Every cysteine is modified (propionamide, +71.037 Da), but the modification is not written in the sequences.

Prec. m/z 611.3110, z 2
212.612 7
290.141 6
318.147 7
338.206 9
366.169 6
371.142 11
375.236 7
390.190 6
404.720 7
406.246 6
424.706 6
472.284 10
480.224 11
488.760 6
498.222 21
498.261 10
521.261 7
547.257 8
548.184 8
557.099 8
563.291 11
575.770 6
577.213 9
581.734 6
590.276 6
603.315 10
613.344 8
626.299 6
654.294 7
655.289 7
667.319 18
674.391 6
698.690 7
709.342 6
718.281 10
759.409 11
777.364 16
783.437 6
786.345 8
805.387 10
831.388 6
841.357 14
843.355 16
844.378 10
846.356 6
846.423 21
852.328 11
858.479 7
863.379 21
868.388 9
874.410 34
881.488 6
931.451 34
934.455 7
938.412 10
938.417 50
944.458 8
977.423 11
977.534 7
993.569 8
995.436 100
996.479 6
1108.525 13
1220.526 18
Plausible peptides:
  LLGPCM(ox)EIMK [60%]
  LLGPCMEIM(ox)K [35%]
Neutral mass: 1220.607 Da
Fragment assignments (best match):
m/z 667.319: y5
m/z 841.357: y6
m/z 938.417: y7
m/z 995.436: y8
m/z 498.222: y8²⁺
m/z 1108.525: y9
m/z 831.388: b7
m/z 944.458: b8
m/z 603.315: y5-CH4SO
m/z 777.364: y6-CH4SO
m/z 977.423: y8-H2O
m/z 548.184: int. PCM(ox)E

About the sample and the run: Species sampled: Homo sapiens. Recorded for this sample: material: cerebral cortex; clinical group: chronic traumatic encephalopathy; extract: sarkosyl-insoluble fraction. Enzymatic digestion was performed using trypsin. The measurements were made on timsTOF Pro.